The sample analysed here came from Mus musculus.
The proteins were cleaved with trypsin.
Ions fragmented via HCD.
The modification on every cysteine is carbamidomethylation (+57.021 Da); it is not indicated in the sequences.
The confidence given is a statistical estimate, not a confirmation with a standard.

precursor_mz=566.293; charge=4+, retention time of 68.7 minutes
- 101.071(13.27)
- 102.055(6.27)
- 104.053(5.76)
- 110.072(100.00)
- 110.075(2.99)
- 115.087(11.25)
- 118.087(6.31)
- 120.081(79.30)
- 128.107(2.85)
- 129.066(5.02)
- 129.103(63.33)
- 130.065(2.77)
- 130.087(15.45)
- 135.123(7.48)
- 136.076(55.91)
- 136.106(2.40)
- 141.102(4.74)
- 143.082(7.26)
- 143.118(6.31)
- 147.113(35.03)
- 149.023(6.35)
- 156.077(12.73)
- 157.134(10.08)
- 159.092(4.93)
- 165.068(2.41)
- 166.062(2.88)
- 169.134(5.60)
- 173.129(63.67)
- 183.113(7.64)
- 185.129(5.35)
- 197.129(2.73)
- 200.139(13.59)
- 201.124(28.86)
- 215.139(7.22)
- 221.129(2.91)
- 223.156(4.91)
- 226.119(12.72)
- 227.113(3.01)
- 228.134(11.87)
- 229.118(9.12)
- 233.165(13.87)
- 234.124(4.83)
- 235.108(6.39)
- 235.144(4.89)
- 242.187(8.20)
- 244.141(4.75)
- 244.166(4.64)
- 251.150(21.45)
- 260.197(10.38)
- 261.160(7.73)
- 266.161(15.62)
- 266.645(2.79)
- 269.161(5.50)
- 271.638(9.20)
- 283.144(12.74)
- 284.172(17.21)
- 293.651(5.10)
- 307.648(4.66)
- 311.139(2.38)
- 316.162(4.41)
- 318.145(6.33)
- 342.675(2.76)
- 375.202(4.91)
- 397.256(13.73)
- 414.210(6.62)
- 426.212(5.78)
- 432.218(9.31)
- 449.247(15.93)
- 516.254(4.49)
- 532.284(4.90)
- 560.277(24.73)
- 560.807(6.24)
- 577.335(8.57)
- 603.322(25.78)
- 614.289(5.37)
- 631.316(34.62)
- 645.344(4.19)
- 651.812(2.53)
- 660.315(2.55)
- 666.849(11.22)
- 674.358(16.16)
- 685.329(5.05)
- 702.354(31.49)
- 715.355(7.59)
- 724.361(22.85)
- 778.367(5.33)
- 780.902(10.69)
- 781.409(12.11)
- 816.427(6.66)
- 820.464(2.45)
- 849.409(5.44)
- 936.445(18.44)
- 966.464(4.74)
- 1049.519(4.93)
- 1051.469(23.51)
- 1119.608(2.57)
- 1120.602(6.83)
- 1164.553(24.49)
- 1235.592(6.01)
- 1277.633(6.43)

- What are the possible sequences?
  SRSTQAALDSAYRELTDLHK, probability 0.99

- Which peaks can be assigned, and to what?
  Imm-Q	101.071
Imm-E	102.055
Imm-H	110.072
y(1)-H2O	129.103
y(1)-NH3	130.087
Imm-Y	136.076
y(1)	147.113
b(2)-NH3	227.113
b(2)	244.141
y(2)-H2O	266.161
b(5)-H2O++	271.638
y(2)	284.172
b(6)-NH3++	307.648
b(6)++	316.162
b(7)-H2O++	342.675
y(3)	397.256
b(4)-H2O	414.210
b(4)	432.218
a(5)	532.284
b(5)	560.277
a(6)	603.322
b(6)-NH3	614.289
b(6)	631.316
y(11)++	666.849
a(7)	674.358
b(7)-NH3	685.329
b(7)	702.354
y(12)-H2O++	715.355
y(12)++	724.361
y(13)++	780.902
y(13)++ iso1	781.409
y(14)++	816.427
b(19)-H2O++	1049.519

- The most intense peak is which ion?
  For m/z 110.072, the assignment is Imm-H: the immonium ion of histidine.

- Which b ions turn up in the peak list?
  b2, b4, b5, b6 and b7.

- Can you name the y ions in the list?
  y1, y2, y3, y11, y12, y13 and y14.

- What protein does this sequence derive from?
  TATA element modulatory factor (Tmf1, B9EKI3), residues 651 to 670.